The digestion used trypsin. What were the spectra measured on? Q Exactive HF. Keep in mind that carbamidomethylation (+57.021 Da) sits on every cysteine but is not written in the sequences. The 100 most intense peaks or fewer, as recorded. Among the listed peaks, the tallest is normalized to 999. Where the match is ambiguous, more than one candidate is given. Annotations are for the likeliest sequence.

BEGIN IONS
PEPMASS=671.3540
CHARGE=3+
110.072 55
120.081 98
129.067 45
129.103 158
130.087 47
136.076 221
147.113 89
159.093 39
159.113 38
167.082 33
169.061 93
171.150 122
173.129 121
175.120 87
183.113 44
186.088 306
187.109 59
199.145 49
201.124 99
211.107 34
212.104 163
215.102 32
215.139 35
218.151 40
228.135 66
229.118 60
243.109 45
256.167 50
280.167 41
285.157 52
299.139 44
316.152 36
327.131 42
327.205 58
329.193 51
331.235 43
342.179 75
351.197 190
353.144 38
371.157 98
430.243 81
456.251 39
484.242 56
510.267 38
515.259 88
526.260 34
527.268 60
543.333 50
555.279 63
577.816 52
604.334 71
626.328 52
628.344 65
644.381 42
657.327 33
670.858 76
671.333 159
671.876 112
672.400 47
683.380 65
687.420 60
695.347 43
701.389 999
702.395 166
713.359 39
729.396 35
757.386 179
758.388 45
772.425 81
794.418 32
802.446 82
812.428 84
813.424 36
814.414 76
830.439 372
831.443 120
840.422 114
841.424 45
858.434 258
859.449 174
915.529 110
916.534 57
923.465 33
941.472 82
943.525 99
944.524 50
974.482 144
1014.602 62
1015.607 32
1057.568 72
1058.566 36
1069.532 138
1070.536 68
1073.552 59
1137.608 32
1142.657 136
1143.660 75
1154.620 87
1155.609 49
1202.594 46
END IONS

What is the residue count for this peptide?
The peptide has 19 residues.

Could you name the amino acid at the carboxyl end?
It is arginine (R).

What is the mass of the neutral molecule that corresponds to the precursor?
Take the m/z, subtract 1.00728, multiply what remains by 3, and you get 2011.040 Da.

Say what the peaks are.
y1 175.120, VD-CO internal 187.109, DI-CO internal 201.124, PN internal 212.104, VD internal 215.102, TL internal 215.139, NL internal 228.135, DI internal 229.118, y3 329.193, y4 430.243, b5 515.259, b10-H2O(2+) 526.260, y5 543.333, y11(2+) 577.816, b6 628.344, y6 644.381, y7-H2O 683.380, a7 729.396, b7 757.386, b7 iso1 758.388, y8-H2O 812.428, y8-H2O iso1 813.424, y8 830.439, y8 iso1 831.443, b8-H2O 840.422, b8-H2O iso1 841.424, b8 858.434, y9 943.525, y9 iso1 944.524, y10 1057.568, y10 iso1 1058.566, b10 1069.532, b10 iso1 1070.536, y11 1154.620

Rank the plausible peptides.
GSRVDIETPNLEGTLTGPR (confidence 99%)

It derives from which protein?
Neuroblast differentiation-associated protein AHNAK (AHNAK, Q09666), residues 538 to 556.

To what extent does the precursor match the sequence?
Since the calculated m/z is 671.3518, the error works out to +3.3 ppm.